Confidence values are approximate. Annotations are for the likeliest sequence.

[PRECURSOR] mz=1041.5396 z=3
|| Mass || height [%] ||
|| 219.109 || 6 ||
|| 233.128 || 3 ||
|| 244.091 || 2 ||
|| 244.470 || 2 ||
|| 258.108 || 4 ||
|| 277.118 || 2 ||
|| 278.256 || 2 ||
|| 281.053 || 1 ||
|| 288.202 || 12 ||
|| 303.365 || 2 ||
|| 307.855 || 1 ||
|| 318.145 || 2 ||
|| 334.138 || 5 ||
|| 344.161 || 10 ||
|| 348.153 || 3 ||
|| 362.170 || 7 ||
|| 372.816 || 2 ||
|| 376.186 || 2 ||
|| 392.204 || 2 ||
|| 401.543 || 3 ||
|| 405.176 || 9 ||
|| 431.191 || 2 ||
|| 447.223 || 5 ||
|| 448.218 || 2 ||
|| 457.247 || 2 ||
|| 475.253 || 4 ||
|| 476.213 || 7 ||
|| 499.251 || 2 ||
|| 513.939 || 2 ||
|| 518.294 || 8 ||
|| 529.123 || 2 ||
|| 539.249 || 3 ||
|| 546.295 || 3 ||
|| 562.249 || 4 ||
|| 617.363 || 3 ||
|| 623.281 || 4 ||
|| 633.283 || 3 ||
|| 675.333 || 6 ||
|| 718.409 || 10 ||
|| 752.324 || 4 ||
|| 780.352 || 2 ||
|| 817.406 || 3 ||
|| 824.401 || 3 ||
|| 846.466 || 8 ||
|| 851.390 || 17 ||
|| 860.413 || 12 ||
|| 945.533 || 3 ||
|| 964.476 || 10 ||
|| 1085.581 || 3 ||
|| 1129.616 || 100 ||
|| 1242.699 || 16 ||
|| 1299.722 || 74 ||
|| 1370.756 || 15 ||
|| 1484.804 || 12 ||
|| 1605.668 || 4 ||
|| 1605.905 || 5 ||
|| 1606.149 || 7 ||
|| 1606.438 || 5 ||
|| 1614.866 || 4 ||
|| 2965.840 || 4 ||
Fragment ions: y_2 +LR (288.202) | y_4 +TE (518.294) | y_5 +V (617.363) | y_6 +T (718.409) | y_7 +Q (846.466) | y_8 +V (945.533) | y_10 +SP (1129.616) | y_11 +L (1242.699) | y_12 +G (1299.722) | y_13 +A (1370.756) | y_14 +N (1484.804) | b_2 +AF (219.109) | b_4 +AD (405.176) | b_5 +A (476.213) | b_6 +F (623.281) | b_7 +E (752.324) | b_8 +V (851.390) | b_9 +I (964.476) | a_5 (448.218) | internal EN (244.091) | internal ADA (258.108) | internal FE (277.118) | internal FAD (334.138) | internal PYT-H2O (344.161) | internal AFE (348.153) | internal PYT (362.170) | internal FEV (376.186) | internal AFEV (447.223) | internal IPYT (475.253) | internal PYTLA (546.295) | internal PYTLAE (675.333)
Best hit: AFADAFEVIPYTLAENAGLSPVQTVTELR
Confidence: confident
Alternatives: n/a
Mods: none | Error: -0.1 ppm | Share of listed intensity explained: 80% | Source protein: T-complex protein 1 subunit delta (G4VHD9) | Location: 450-478 | Residues the ladder does not order: A1-F2, A3-D4, P10-E15, S20-P21, T26-E27, L28-R29

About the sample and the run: Organism: Schistosoma mansoni. Experimental condition: material: esophageal fragment of adult worm; time: adult, 45 days after mouse infection. Protease used: trypsin. Recorded on Q Exactive HF.